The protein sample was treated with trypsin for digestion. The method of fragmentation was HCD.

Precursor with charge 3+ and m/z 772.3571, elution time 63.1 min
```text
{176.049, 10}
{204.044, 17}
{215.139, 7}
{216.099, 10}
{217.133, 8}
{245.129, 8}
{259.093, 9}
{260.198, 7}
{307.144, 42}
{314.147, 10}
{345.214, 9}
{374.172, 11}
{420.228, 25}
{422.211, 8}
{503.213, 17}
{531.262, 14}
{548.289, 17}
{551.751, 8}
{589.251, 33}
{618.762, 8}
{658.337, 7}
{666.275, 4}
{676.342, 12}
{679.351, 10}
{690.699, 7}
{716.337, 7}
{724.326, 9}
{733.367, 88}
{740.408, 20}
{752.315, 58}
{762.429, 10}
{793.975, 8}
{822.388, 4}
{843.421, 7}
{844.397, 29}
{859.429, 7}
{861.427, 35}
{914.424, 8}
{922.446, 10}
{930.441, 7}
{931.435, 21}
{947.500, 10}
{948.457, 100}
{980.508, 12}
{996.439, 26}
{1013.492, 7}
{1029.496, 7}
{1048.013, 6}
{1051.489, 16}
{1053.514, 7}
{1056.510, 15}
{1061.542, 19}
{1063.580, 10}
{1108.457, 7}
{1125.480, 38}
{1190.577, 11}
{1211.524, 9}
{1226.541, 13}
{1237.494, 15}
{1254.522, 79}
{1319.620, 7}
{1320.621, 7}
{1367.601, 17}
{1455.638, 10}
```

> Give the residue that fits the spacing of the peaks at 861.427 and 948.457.
The gap equals 87.030 and corresponds to serine (S), which has a residue mass of 87.032.

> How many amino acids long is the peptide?
Residue count: 18.

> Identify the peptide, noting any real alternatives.
[Carbamyl]-C[Carbamidomethyl]TQRYPFEELSQGQQLC[Carbamidomethyl]K
Est. probability: 99%

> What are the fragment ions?
176.049 (a1) | 204.044 (b1) | 216.099 (int(SQ)) | 217.133 (int(PF-28)) | 245.129 (int(PF)) | 259.093 (int(EE)) | 307.144 (y2) | 314.147 (int(QGQ)) | 374.172 (int(PFE)) | 420.228 (y3) | 503.213 (int(PFEE)) | 531.262 (y4-17) | 548.289 (y4) | 589.251 (b4) | 618.762 (b9-18^2) | 676.342 (y5) | 716.337 (y6-17) | 733.367 (y6) | 752.315 (b5) | 844.397 (y7-17) | 861.427 (y7) | 930.441 (y8-18) | 931.435 (y8-17) | 948.457 (y8) | 996.439 (b7) | 1056.510 (y17^2) | 1061.542 (y9) | 1108.457 (b8-17) | 1125.480 (b8) | 1190.577 (y10) | 1237.494 (b9-17) | 1254.522 (b9) | 1319.620 (y11) | 1320.621 (y11 13C) | 1367.601 (b10)

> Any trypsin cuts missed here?
The enzyme failed to cut after R4, giving a count of 1.

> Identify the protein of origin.
Protein FAM76B (FAM76B, Q5HYJ3), residues 12 to 29.